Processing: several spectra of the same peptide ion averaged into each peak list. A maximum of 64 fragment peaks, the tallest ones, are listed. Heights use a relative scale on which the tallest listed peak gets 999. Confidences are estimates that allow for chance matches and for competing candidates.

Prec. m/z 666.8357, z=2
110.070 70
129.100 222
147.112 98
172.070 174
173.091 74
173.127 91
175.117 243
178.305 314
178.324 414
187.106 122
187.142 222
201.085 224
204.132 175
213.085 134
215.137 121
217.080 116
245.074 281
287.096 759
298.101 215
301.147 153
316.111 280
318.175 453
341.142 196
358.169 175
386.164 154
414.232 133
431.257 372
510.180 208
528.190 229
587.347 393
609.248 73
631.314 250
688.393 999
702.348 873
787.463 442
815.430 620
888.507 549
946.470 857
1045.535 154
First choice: EDAETVTGVINGK
Conf.: high
Modified residues: none | Formula: C55H93N15O23 | Explained intensity: 49% | Protein: Small ribosomal subunit protein bS1 (rpsA, P0AG67)
Annotated peaks: 129.100 (y1-H2O), 147.112 (y1), 172.070 (int(NG)), 173.091 (int(AE-CO)), 187.106 (y2-NH3), 201.085 (int(AE)), 204.132 (y2), 217.080 (a2), 245.074 (b2), 298.101 (b3-H2O), 301.147 (y3-NH3), 316.111 (b3), 318.175 (y3), 414.232 (y4-NH3), 431.257 (y4), 528.190 (b5-H2O), 587.347 (y6), 688.393 (y7), 787.463 (y8), 888.507 (y9)

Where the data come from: The analysed material came from Escherichia coli. Fragmentation method: HCD.